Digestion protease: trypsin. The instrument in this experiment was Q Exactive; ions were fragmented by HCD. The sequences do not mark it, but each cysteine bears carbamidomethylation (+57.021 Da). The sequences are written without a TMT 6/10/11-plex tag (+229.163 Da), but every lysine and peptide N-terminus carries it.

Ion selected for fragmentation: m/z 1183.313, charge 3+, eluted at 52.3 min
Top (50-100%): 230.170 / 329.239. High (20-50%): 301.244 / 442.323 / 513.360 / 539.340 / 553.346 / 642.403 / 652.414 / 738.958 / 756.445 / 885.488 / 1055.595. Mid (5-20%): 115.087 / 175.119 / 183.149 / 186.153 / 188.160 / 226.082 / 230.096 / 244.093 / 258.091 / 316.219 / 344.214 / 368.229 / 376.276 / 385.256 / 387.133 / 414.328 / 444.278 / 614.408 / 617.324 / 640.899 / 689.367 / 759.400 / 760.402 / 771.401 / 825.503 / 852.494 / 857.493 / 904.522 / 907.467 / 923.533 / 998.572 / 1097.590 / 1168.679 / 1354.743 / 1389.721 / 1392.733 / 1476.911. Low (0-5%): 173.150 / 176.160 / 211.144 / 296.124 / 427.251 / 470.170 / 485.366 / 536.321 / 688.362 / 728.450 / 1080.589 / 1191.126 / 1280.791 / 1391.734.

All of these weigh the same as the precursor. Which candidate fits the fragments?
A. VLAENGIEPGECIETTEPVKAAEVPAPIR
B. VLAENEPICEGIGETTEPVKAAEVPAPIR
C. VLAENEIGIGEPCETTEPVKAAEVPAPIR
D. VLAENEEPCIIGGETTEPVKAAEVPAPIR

Option C. b and y ions that find a matching peak: 17 for A, 17 for B, 22 for C and 17 for D.

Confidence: near certain
Fragment ions: {"y1": 175.119, "y3": 385.256, "y5": 553.346, "y6": 652.414, "y8": 852.494, "y9": 923.533, "y10": 1280.791, "y10^2+": 640.899, "y12": 1476.911, "y12^2+": 738.958, "y15^2+": 904.522, "y18^2+": 1097.590, "b1": 329.239, "b2": 442.323, "b3": 513.360, "b4": 642.403, "b5": 756.445, "b6": 885.488, "b7": 998.572, "b8": 1055.595, "b9": 1168.679, "b11": 1354.743, "y3-17": 368.229, "y5-17": 536.321, "a1": 301.244, "a2": 414.328, "a3": 485.366, "a4": 614.408, "a5": 728.450, "a6": 857.493, "PI-28 internal": 183.149, "PI internal": 211.144, "EN-18 internal": 226.082, "PC-28 internal": 230.096, "EN internal": 244.093, "PC internal": 258.091, "EPC internal": 387.133, "PVKAAE internal": 825.503, "cleaved tag": 230.170}